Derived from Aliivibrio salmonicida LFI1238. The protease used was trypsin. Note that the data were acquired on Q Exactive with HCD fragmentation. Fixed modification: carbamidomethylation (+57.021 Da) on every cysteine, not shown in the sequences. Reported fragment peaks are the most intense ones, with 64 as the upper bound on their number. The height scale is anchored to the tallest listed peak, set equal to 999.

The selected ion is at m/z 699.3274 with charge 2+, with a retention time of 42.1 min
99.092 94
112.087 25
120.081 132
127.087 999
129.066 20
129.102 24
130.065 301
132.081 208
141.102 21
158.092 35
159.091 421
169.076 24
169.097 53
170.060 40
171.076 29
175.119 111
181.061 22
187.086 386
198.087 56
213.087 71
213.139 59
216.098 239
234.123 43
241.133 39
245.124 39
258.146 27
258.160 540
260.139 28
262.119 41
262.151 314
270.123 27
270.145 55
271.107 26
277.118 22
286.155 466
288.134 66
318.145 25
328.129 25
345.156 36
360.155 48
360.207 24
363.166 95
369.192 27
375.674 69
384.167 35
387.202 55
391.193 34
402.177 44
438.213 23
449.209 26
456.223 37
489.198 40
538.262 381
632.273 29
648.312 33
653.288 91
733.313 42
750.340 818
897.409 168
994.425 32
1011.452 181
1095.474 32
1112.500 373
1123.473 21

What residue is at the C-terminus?
Arginine, i.e. R.

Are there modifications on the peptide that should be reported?
Modifications to report: none.

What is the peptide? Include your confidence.
VWTNFPDFESR (confidence 98%)

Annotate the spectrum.
175.119 y1, 262.151 y2, 391.193 y3, 538.262 y4, 653.288 y5, 750.340 y6, 375.674 y6++, 897.409 y7, 449.209 y7++, 1011.452 y8, 1112.500 y9, 286.155 b2, 387.202 b3, 648.312 b5, 158.092 y1-NH3, 245.124 y2-NH3, 318.145 y5-H2O++, 733.313 y6-NH3, 994.425 y8-NH3, 1095.474 y9-NH3, 369.192 b3-H2O, 258.160 a2, 198.087 internal-TN-H2O, 213.087 internal-PD, 216.098 internal-TN, 234.123 internal-NF-CO, 260.139 internal-WT-CO, 262.119 internal-NF, 270.123 internal-WT-H2O, 277.118 internal-FE, 288.134 internal-WT, 345.156 internal-TNF-H2O, 360.155 internal-FPD, 363.166 internal-TNF, 384.167 internal-WTN-H2O, 402.177 internal-WTN, 489.198 internal-PDFE, 112.087 imm. R-NH3, 120.081 imm. F, 159.091 imm. W

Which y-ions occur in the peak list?
y1, y2, y3, y4, y5, y6, y7, y8 and y9.

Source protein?
Cytochrome c (VSAL_II0462, B6ER86), residues 101 to 111.

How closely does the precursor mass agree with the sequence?
Calculation gives m/z 699.3279, hence an error of -0.7 ppm.